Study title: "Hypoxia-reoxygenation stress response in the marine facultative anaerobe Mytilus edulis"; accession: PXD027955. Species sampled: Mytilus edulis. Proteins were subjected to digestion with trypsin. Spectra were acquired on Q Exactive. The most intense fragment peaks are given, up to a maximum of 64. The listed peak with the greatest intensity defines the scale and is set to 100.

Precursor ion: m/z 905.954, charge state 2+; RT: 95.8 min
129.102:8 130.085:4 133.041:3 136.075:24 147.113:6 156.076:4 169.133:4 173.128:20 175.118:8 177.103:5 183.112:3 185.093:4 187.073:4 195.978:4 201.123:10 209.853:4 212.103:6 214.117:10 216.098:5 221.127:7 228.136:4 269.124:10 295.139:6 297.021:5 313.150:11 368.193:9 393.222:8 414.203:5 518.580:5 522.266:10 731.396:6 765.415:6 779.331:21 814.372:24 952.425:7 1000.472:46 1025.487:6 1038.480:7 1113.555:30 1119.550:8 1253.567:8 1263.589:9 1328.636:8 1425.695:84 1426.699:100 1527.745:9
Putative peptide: VGGATPSQLSVYEEFAR (confident)
PTMs: none; Chemical formula: C80H123N21O27; Calculated monoisotopic mass: 1809.8897 Da; Intensity explained: 72%; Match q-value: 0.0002; Residues whose order the peaks leave open: V1-G3, A4-T5, S7-Q8, S10-V11, Y12-E13, F15-A16
Fragment ions:
m/z 129.10: a2
m/z 136.08: imm Y
m/z 173.13: internal LS-CO
m/z 175.12: y1
m/z 183.11: internal LS-H2O
m/z 185.09: internal PS
m/z 201.12: internal LS
m/z 214.12: b3
m/z 216.10: internal SQ
m/z 295.14: internal PSQ-H2O
m/z 313.15: internal PSQ
m/z 368.19: b5-H2O
m/z 393.22: y3
m/z 522.27: y4
m/z 814.37: y6
m/z 1000.47: y8
m/z 1113.56: y9
m/z 1328.64: y11
m/z 1425.70: y12
m/z 1426.70: y12 M+1